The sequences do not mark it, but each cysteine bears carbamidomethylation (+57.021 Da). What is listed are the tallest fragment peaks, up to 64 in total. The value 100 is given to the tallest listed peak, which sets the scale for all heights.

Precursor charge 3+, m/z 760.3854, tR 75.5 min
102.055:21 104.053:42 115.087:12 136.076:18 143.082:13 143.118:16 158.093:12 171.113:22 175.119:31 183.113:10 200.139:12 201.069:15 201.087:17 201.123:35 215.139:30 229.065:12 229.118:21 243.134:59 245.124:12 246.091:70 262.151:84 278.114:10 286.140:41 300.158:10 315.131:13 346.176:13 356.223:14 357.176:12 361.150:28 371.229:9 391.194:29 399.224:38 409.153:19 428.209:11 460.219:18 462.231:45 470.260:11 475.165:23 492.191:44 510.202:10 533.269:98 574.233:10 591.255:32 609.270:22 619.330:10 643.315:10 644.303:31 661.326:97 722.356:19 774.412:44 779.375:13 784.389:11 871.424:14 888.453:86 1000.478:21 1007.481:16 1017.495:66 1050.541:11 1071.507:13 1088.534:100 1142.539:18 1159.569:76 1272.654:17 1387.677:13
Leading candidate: MNYTVIGLDIAAENLQAAESR
Posterior probability: 99%
Theoretical neutral mass: 2278.1263 Da
Error: +3.5 ppm
Share of listed intensity explained: 85%
Cleavages seen: 19 of 20
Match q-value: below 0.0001
Protein match: Flagellin (flaB, A0A0B7GSK7)
Marked peaks:
1088.534	y10
533.269	y5
661.326	y6
888.453	y8
262.151	y2
1159.569	y11
246.091	b2
1017.495	y9
462.231	y4
774.412	y7
492.191	b4-H2O
104.053	imm(M)
286.140	int(GLD)
399.224	int(IGLD)
201.123	int(TV)
591.255	b5-H2O
644.303	y6-NH3
175.119	y1
391.194	y3
609.270	b5
171.113	int(IG)
1000.478	y9-NH3
229.118	int(LD)
102.055	imm(E)
409.153	b3
722.356	b6
136.076	imm(Y)
1142.539	y11-NH3
1272.654	y12
201.087	int(AE)
1007.481	b9
143.118	int(IG-CO)
871.424	y8-NH3
143.082	int(AA)
315.131	int(AEN)
1387.677	y13
1071.507	y10-NH3
779.375	b7
229.065	b2-NH3
158.093	y1-NH3
115.087	int(AA-CO)
357.176	int(ENL)
245.124	y2-NH3
643.315	y6-H2O
510.202	b4
300.158	int(DIA)
278.114	int(NY)
183.113	int(TV-H2O)
371.229	int(TVIG)

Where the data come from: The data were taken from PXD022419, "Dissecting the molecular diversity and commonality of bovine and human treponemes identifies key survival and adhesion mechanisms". Digest: trypsin. The experiment used Q Exactive as its mass spectrometer.